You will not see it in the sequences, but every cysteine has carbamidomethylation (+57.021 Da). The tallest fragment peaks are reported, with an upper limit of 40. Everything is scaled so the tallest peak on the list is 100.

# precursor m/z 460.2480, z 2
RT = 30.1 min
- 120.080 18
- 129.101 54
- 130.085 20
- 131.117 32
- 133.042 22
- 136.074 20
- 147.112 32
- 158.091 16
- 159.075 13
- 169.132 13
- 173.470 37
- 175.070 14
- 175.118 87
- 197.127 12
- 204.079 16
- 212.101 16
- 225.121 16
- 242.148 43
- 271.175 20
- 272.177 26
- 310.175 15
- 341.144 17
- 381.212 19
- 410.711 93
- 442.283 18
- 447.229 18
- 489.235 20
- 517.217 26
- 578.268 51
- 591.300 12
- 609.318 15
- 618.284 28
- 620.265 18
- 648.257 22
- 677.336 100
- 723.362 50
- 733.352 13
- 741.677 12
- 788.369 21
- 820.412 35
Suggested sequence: VPNEVAYK (0.99)
PTMs: none | Chemical formula: C42H66N10O13 | Theoretical neutral mass: 918.4811 Da | Explained intensity: 35% | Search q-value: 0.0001 | Observed mass: 918.481 Da | Order taken from the database: E4-V5
Explained peaks: y1-H2O = 129.101 | y1-NH3 = 130.085 | immonium Y = 136.074 | y1 = 147.112 | a2 = 169.132 | b2 = 197.127 | y2 = 310.175 | int PNE = 341.144 | y3 = 381.212 | y7^2 = 410.711 | y5 = 609.318 | y6 = 723.362 | y7 = 820.412

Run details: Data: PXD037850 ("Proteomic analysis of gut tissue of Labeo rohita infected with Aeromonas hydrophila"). In terms of species, the sample is from Labeo rohita. The digest was prepared with trypsin. Mass spectrometer: Orbitrap Fusion. Fragmentation method: HCD.